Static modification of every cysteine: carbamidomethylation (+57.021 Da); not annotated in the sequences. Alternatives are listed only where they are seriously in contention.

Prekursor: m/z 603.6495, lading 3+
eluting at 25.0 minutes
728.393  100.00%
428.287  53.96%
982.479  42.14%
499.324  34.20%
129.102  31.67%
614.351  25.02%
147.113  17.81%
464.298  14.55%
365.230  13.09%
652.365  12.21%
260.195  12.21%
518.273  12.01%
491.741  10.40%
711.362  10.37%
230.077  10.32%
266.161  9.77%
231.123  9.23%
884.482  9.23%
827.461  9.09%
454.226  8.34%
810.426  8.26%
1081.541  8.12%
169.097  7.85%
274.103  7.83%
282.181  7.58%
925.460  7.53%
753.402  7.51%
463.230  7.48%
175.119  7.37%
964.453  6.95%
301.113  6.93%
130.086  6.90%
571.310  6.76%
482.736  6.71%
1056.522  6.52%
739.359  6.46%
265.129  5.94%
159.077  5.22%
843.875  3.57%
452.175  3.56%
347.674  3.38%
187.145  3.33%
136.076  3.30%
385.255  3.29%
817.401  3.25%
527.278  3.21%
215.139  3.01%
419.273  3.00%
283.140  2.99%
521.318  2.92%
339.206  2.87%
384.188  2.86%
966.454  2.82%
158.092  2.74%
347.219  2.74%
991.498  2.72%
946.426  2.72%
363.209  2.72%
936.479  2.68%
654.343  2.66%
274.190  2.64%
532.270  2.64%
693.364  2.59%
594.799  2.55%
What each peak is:
147.113	y1
260.195	y2
428.287	y4
499.324	y5
614.351	y6
728.393	y7
827.461	y8
884.482	y9
1056.522	y11
266.161	b2
365.230	b3
464.298	b4
521.318	b5
652.365	b6
753.402	b7
810.426	b8
925.460	b9
463.230	b9²⁺
982.479	b10
491.741	b10²⁺
1081.541	b11
129.102	y1-H2O
130.086	y1-NH3
711.362	y7-NH3
347.219	b3-H2O
454.226	b9-H2O²⁺
964.453	b10-H2O
482.736	b10-H2O²⁺
532.270	b11-H2O²⁺
159.077	int TG
169.097	int AP
230.077	int ND
274.103	int TGD
282.181	int PAL
301.113	int NDA
Sequence: KHVVGMTGDGVNDAPALK (almost certain, 99%)
Modified residues: none; Intensity explained: 82%; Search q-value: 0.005; Measured neutral mass: 1807.927 Da; Peptide ends: one end was not made by the enzyme; Order not fixed by the main ion series: K1-H2, P15-A16

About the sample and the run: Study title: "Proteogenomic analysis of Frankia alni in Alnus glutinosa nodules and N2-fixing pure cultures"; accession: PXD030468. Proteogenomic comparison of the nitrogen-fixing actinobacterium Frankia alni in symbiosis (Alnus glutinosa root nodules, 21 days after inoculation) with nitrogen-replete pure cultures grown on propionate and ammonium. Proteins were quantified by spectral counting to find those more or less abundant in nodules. Experimental condition: organism: Frankia alni; strain: ACN14a. Protease: trypsin. The data come from Q Exactive HF.